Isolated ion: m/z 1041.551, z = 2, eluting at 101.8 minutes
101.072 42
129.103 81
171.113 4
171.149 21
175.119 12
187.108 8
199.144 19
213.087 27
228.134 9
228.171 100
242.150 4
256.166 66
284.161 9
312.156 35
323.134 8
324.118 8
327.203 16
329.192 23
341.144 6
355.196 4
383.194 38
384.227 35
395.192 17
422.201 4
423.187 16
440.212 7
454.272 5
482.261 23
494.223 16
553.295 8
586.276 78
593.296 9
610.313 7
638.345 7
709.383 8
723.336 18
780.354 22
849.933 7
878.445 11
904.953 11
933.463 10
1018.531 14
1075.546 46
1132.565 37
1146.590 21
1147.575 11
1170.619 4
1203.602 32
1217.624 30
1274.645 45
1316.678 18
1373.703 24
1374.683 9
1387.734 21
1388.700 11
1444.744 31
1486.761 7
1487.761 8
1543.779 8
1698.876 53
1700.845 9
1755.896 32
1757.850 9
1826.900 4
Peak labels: 101.07 imm(Q), 171.15 a2+, 175.12 y1+, 199.14 b2+, 242.15 internal AVA, 312.16 internal PDV, 327.20 b3+, 329.19 y3+, 341.14 internal QPD, 383.19 internal PDVA, 440.21 internal VQPD, 482.26 internal PDVAV, 553.30 internal PDVAVA, 586.28 y5+, 638.35 b6+, 709.38 b7+, 780.35 y6+, 878.45 y17++, 933.46 y18-H2O++, 1075.55 y9+, 1132.57 y10+, 1203.60 y11+, 1274.65 y12+, 1373.70 y13+, 1444.74 y14+, 1755.90 y17+
Candidates:
- VVQPDVAVAAGPVVH(cam)PC(cam)PGR (more likely than not)
Measured neutral mass: 2081.087 Da

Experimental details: This sample is of Canis lupus familiaris origin. Proteins were subjected to digestion with trypsin. Mass spectrometer: Q Exactive.